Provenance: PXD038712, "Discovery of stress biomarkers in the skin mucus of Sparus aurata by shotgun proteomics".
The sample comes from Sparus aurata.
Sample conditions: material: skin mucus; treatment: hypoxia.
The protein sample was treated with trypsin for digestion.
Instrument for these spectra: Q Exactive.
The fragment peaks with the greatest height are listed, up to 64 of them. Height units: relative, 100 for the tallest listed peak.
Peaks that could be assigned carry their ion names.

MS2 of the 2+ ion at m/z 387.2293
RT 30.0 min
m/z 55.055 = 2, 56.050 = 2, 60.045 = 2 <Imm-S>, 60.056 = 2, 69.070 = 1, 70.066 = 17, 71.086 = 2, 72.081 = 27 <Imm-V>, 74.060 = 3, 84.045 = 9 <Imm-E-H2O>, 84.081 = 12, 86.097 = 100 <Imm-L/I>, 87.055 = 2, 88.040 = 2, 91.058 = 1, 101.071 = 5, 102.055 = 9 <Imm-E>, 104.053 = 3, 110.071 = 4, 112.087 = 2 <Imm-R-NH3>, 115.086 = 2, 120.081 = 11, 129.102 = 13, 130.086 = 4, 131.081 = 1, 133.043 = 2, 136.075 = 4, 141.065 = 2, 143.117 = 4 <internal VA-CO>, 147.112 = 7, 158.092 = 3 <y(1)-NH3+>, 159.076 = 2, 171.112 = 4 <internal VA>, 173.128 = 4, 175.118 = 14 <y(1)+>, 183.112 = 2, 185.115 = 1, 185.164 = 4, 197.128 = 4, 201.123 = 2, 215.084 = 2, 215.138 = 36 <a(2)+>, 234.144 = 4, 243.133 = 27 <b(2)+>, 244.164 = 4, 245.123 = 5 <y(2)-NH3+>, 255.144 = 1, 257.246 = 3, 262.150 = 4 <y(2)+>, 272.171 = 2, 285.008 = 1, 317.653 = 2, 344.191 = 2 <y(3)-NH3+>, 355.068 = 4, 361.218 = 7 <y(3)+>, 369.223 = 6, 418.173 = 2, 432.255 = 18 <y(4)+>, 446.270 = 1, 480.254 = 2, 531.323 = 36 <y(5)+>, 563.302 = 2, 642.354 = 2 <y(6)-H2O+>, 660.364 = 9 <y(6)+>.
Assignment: LEVAVSR
ID confidence: 0.99
Modifications: none | Formula: C33H60N10O11 | Theoretical neutral mass: 772.4443 Da | Error: -0.3 ppm | Matched intensity: 67% | Backbone bonds with an ion: 6 of 6 | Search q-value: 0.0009 | Protein match: Adenylyl cyclase-associated protein (CAP1, A0A671U7N5) | Species: Sparus aurata